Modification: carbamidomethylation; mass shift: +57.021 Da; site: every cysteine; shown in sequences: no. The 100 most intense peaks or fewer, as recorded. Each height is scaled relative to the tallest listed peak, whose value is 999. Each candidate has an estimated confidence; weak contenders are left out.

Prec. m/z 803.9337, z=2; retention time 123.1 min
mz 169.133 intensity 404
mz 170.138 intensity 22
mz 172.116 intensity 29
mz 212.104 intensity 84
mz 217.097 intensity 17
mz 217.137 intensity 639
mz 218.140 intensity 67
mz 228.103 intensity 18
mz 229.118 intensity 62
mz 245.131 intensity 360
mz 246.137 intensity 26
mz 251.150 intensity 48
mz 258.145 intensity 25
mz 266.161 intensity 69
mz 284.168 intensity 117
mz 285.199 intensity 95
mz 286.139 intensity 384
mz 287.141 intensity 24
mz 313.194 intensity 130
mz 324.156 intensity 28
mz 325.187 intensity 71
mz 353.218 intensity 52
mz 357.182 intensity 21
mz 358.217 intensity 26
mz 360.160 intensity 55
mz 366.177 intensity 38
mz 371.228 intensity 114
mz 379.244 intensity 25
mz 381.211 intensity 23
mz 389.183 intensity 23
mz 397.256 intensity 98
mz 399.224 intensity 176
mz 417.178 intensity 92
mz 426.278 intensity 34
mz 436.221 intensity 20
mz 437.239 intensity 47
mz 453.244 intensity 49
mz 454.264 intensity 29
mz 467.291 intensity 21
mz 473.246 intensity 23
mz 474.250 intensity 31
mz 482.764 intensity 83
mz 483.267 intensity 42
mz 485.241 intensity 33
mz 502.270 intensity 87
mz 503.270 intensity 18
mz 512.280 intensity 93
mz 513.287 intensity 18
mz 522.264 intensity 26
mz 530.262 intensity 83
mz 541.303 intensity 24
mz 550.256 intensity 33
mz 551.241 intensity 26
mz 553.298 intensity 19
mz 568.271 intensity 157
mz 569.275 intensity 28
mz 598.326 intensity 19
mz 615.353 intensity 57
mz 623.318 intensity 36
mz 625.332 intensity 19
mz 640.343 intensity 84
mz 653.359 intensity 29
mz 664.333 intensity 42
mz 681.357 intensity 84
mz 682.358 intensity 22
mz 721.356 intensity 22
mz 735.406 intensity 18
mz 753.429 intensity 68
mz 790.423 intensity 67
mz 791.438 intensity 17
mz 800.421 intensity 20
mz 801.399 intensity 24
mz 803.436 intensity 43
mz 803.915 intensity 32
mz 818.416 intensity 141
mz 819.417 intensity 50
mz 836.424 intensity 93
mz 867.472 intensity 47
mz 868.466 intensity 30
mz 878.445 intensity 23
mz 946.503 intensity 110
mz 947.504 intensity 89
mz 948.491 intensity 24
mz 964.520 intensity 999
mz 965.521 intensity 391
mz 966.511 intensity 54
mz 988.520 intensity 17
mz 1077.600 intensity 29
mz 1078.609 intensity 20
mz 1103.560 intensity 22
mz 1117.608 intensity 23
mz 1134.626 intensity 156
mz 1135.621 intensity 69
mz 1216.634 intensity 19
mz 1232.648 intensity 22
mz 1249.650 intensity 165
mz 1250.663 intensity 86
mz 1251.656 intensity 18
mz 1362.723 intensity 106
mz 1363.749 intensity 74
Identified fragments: [(212.104, "int. PN"), (217.137, "a2"), (218.140, "a2 isotope"), (229.118, "int. LD"), (245.131, "b2"), (246.137, "b2 isotope"), (251.150, "int. LH"), (266.161, "y2-H2O"), (284.168, "y2"), (286.139, "int. LDG"), (287.141, "int. LDG isotope"), (325.187, "int. LPN"), (358.217, "b3"), (360.160, "int. MLD"), (366.177, "int. DLH"), (379.244, "y3-H2O"), (397.256, "y3"), (399.224, "int. LDGL"), (417.178, "int. MLDG"), (453.244, "int. PNLQ"), (473.246, "b4"), (474.250, "y8-NH3++"), (482.764, "y8++"), (483.267, "y8++ isotope"), (502.270, "a5"), (503.270, "a5 isotope"), (512.280, "y4"), (513.287, "y4 isotope"), (530.262, "b5"), (568.271, "int. PNLQD"), (569.275, "int. PNLQD isotope"), (623.318, "y5-NH3"), (625.332, "y11++"), (640.343, "y5"), (681.357, "int. PNLQDL"), (682.358, "int. PNLQDL isotope"), (735.406, "y6-H2O"), (753.429, "y6"), (836.424, "b8-H2O"), (867.472, "y7"), (946.503, "y8-H2O"), (947.504, "y8-H2O isotope"), (964.520, "y8"), (965.521, "y8 isotope"), (1077.600, "y9"), (1078.609, "y9 isotope"), (1117.608, "y10-NH3"), (1134.626, "y10"), (1135.621, "y10 isotope"), (1232.648, "y11-NH3"), (1249.650, "y11"), (1250.663, "y11 isotope"), (1251.656, "y11 2nd isotope"), (1362.723, "y12")]
Call: LMLDGLPNLQDLHK (very high)
PTMs: none
Calculated mass: 1605.8549 Da
Mass error: -1.3 ppm
Bonds covered: 11 of 13
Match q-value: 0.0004
Order taken from the database: L1-M2, H13-K14

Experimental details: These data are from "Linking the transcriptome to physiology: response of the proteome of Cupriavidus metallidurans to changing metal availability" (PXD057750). Derived from Cupriavidus metallidurans CH34. Conditions of this sample: medium: Tris-buffered mineral salt medium with sodium gluconate. Peptides were produced with trypsin as the protease. The spectra come from Orbitrap Exploris 480, and fragmentation was by HCD.